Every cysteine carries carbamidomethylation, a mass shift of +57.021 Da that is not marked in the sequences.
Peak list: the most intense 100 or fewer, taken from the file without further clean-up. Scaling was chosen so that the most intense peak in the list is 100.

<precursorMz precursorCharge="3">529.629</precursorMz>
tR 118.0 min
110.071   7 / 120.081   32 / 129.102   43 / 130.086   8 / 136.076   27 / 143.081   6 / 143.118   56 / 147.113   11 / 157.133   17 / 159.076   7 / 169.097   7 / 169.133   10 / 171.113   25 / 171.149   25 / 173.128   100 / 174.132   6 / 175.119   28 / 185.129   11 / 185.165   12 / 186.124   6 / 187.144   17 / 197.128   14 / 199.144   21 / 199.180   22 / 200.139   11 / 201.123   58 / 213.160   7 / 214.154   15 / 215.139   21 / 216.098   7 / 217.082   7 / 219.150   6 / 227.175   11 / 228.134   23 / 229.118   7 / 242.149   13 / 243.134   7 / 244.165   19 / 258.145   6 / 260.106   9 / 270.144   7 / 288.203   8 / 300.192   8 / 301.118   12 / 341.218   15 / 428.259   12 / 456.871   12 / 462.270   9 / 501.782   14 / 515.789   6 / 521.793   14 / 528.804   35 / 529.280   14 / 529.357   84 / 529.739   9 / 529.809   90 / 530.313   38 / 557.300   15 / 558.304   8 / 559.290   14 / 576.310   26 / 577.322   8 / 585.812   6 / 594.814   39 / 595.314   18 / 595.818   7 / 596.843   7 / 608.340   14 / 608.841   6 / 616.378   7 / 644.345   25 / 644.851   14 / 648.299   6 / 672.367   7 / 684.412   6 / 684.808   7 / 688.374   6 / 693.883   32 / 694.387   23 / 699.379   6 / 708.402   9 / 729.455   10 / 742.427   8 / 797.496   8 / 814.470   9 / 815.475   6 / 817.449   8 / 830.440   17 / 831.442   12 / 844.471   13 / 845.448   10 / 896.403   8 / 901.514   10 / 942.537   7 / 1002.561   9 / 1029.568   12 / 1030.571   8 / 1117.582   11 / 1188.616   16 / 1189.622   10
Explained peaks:
147.113	y1 +K
616.378	y5
729.455	y6 +L
844.471	y7 +D
901.514	y8 +G
1002.561	y9 +T
501.782	y9(2+)
1117.582	y10 +D
559.290	y10(2+)
1188.616	y11 +A
594.814	y11(2+)
644.345	y12(2+) +V
693.883	y13(2+) +V
201.123	b2 +TV
300.192	b3 +V
129.102	y1-H2O
130.086	y1-NH3
200.139	y3-NH3(2+)
585.812	y11-H2O(2+)
173.128	a2
174.132	a2 13C
595.314	y11(2+) 13C
595.818	y11(2+) 13C2
644.851	y12(2+) 13C
694.387	y13(2+) 13C
1189.622	y11 13C
Interpretation: TVVVADTGDLEAIRK, probability 99%
Calculated monoisotopic mass: 1585.8675 Da; Matched intensity: 32%; Specificity: one end was not made by the enzyme

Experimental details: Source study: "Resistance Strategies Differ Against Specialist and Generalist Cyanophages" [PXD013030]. Enzyme: trypsin. Instrument = Q Exactive; fragmentation = HCD.